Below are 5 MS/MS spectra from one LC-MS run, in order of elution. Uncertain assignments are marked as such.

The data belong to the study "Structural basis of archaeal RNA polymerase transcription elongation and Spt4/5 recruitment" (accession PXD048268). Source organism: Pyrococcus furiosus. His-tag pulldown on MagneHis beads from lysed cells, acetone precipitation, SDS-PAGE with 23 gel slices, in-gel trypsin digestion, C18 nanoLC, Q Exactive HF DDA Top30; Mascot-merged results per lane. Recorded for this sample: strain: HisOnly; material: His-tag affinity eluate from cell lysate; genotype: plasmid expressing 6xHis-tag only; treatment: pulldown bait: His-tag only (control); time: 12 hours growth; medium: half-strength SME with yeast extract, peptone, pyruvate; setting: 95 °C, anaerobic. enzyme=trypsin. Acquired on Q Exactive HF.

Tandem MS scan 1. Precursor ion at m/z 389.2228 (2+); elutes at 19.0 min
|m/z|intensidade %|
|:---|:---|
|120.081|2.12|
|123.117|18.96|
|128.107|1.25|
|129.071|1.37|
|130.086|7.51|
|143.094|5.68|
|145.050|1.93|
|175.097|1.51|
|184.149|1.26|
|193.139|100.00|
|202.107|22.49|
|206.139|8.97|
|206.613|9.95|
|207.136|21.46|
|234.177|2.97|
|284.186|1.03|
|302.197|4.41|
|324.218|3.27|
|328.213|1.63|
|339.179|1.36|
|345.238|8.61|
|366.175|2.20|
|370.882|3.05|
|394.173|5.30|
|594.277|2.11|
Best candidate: unidentified

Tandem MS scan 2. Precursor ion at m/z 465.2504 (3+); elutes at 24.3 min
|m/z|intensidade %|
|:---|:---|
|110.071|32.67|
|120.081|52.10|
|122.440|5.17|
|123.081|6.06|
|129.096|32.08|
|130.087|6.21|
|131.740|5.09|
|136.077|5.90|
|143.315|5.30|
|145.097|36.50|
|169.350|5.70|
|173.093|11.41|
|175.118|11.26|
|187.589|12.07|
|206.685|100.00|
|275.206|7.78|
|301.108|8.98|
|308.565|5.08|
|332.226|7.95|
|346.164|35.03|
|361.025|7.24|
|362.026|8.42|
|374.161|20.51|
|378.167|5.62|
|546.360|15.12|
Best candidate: unassigned

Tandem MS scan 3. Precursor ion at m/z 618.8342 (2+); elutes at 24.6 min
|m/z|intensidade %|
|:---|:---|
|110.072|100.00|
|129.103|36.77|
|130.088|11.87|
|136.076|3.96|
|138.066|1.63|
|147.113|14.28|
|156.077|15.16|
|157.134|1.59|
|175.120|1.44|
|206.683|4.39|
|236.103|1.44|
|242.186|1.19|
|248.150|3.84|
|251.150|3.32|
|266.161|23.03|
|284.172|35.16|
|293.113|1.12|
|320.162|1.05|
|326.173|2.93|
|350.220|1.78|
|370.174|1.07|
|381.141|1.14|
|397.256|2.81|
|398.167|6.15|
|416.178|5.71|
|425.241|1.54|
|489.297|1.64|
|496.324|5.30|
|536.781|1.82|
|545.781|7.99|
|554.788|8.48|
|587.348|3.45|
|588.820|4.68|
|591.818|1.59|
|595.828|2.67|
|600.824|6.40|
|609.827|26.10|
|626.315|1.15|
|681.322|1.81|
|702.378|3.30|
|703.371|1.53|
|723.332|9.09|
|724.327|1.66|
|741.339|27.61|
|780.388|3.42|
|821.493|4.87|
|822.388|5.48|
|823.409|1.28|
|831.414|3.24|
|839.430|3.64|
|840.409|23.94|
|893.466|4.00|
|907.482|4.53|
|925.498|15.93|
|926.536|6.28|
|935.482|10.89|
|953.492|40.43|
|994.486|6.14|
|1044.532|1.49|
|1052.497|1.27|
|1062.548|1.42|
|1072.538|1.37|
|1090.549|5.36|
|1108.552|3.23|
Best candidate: unassigned

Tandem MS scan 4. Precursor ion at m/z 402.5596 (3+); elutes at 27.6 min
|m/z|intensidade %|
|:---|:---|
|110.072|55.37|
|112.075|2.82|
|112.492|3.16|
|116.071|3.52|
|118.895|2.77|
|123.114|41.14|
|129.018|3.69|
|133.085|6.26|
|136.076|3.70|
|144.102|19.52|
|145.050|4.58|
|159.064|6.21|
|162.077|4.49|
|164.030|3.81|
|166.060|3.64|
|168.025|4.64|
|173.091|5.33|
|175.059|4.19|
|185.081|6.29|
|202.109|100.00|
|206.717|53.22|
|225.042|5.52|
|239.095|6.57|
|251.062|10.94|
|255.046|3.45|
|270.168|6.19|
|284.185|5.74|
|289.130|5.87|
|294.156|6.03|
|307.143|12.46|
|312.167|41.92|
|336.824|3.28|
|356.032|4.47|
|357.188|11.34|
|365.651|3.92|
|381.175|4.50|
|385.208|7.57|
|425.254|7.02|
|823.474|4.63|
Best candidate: no reliable match

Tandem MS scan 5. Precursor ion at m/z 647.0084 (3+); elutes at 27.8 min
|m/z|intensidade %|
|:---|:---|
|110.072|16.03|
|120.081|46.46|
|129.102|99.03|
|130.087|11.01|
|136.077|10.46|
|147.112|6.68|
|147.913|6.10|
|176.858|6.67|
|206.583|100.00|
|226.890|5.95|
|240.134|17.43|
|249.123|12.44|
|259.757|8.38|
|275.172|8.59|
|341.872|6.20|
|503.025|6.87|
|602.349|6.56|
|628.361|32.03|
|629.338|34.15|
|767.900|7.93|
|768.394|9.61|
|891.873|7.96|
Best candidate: unassigned